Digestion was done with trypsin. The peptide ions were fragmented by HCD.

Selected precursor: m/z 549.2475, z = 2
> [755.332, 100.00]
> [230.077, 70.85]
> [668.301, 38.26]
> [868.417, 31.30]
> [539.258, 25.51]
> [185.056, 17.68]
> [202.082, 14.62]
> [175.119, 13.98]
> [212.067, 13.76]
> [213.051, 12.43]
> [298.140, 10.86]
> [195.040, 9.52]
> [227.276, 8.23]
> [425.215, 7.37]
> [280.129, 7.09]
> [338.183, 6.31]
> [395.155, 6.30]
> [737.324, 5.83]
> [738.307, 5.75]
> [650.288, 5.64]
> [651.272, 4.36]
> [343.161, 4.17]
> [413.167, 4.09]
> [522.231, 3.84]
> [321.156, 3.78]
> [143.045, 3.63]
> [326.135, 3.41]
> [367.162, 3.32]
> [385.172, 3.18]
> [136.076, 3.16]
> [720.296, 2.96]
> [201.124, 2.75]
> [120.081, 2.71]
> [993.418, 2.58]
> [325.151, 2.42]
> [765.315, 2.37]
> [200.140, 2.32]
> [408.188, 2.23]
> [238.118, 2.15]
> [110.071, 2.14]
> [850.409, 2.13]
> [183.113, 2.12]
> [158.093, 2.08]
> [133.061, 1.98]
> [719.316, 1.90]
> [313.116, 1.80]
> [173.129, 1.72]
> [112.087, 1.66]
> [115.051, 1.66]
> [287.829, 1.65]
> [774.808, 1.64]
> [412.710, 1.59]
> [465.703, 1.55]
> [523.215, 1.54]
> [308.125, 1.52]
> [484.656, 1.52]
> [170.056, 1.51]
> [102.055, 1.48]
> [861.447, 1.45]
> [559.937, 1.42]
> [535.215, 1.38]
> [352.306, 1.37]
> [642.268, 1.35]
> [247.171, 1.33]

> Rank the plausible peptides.
DNLSENSYR, probability 99%

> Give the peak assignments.
175.119 [y1] | 338.183 [y2] | 425.215 [y3] | 539.258 [y4] | 668.301 [y5] | 755.332 [y6] | 868.417 [y7] | 230.077 [b2] | 343.161 [b3] | 158.093 [y1-NH3] | 321.156 [y2-NH3] | 408.188 [y3-NH3] | 522.231 [y4-NH3] | 650.288 [y5-H2O] | 651.272 [y5-NH3] | 737.324 [y6-H2O] | 738.307 [y6-NH3] | 850.409 [y7-H2O] | 212.067 [b2-H2O] | 213.051 [b2-NH3] | 325.151 [b3-H2O] | 326.135 [b3-NH3] | 413.167 [b4-NH3] | 202.082 [a2] | 173.129 [LS-CO internal] | 183.113 [LS-H2O internal] | 201.124 [LS internal] | 102.055 [immonium E] | 112.087 [immonium R-NH3] | 136.076 [immonium Y]

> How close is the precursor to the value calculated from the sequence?
The m/z should be 549.2465 in theory, so the error is +1.8 ppm.

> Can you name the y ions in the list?
y1, y2, y3, y4, y5, y6 and y7.